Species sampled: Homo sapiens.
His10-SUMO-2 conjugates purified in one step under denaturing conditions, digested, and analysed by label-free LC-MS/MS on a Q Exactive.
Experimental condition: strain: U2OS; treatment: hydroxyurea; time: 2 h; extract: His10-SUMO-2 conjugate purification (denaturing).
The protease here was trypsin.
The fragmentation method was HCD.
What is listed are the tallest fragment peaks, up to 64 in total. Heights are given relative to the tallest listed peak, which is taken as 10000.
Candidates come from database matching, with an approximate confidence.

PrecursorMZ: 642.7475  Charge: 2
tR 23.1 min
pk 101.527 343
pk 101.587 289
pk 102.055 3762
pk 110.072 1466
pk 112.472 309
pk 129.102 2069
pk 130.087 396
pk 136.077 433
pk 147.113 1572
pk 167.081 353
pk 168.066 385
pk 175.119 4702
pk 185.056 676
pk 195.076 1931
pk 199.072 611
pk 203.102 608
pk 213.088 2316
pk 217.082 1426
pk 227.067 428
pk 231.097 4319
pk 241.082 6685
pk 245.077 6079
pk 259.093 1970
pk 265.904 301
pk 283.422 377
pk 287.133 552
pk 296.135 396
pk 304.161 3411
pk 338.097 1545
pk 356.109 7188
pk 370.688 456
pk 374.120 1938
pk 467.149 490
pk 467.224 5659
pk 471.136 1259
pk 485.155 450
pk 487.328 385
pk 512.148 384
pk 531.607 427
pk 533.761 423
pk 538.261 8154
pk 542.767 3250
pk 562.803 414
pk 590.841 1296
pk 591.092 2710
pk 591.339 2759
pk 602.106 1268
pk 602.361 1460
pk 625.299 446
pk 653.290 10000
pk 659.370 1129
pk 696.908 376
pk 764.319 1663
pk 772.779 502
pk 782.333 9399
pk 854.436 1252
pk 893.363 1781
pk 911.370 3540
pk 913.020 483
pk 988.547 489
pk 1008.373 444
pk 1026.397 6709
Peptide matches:
* EEDEEDAYER, probability 99%
Modified residues: none
Elemental formula: C51H73N13O26
Calculated mass: 1283.4790 Da
Matched intensity: 70%
Bond coverage: 8 of 9
From protein: RNA-binding protein 25 (RBM25, P49756)
Residues: 434-443
Residues the ladder does not order: none
Ions assigned:
- y1, 175.119
- y2, 304.161
- y3, 467.224
- y4, 538.261
- y5, 653.290
- y6, 782.333
- y7, 911.370
- y8, 1026.397
- b2, 259.093
- b3, 374.120
- y2-NH3, 287.133
- y6-H2O, 764.319
- y7-H2O, 893.363
- b2-H2O, 241.082
- b3-H2O, 356.109
- b4-H2O, 485.155
- a1, 102.055
- a2, 231.097
- int ED-CO, 217.082
- int ED-H2O, 227.067
- int ED, 245.077
- imm. Y, 136.077